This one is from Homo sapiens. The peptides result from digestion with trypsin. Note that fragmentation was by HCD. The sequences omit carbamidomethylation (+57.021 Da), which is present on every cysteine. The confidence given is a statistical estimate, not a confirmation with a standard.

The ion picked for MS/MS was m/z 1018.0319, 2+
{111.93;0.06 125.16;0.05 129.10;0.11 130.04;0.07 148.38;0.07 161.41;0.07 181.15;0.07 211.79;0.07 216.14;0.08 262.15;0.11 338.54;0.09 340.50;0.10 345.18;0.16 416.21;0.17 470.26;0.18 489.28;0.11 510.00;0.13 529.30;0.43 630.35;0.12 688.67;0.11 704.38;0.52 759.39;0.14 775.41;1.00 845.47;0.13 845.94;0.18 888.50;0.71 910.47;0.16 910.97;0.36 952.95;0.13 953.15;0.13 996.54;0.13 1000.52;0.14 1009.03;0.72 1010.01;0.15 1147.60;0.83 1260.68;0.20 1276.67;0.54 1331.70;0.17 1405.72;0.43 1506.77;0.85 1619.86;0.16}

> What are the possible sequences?
SKEALTEEMKLASQNISR
Reliability: firm
Competing matches: none

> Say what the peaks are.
{"262.15": "y2", "489.28": "y4", "704.38": "y6", "775.41": "y7", "888.50": "y8", "1276.67": "y11", "1405.72": "y12", "1506.77": "y13", "1619.86": "y14", "845.94": "y15²⁺", "910.47": "y16²⁺", "216.14": "b2", "345.18": "b3", "416.21": "b4", "529.30": "b5", "630.35": "b6", "759.39": "b7", "1331.70": "b12", "1009.03": "p-H2O²⁺"}

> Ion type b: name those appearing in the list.
b2, b3, b4, b5, b6, b7 and b12.

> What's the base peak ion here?
The peak at m/z 775.41 is the ion y7, which here means the last 7 residues (ASQNISR), charge 1+.